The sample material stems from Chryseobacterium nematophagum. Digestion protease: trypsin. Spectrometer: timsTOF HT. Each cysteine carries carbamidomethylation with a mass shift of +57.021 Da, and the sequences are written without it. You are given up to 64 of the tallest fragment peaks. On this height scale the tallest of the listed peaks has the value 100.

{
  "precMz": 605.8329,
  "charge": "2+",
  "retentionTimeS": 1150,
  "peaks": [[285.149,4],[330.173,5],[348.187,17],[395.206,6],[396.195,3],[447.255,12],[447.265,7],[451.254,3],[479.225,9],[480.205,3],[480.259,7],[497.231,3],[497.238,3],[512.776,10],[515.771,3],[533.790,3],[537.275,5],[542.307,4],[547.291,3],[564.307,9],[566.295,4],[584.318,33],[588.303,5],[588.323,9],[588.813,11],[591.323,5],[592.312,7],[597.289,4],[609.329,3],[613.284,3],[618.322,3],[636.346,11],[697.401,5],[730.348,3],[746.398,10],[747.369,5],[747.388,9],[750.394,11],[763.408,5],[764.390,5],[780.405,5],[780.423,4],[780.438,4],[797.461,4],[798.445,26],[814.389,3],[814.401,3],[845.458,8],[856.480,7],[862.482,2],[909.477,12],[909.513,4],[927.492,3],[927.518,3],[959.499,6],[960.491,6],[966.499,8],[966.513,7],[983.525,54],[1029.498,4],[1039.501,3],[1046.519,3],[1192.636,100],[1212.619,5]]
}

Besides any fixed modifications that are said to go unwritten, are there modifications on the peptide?
The answer is no.

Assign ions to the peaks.
| m/z | ion |
|---|---|
| 348.187 | y3 +NSK |
| 447.255 | y4 +V |
| 584.318 | y5 +H |
| 697.401 | y6 +I |
| 798.445 | y7 +T |
| 983.525 | y9 +GQ |
| 330.173 | y3-H2O |
| 780.438 | y7-H2O |
| 909.477 | y8-NH3 |
| 966.499 | y9-NH3 |
| 395.206 | b4-H2O |
| 497.238 | b5-NH3 |
| 609.329 | b6-H2O |
| 746.398 | b7-H2O |
| 747.369 | b7-NH3 |
| 845.458 | b8-H2O |
| 959.499 | b9-H2O |
| 960.491 | b9-NH3 |
| 480.259 | b9-H2O 2+ |

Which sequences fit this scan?
QVGQTIHVNSK
Assignment confidence: firm, 99%

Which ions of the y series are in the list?
y3, y4, y5, y6, y7 and y9.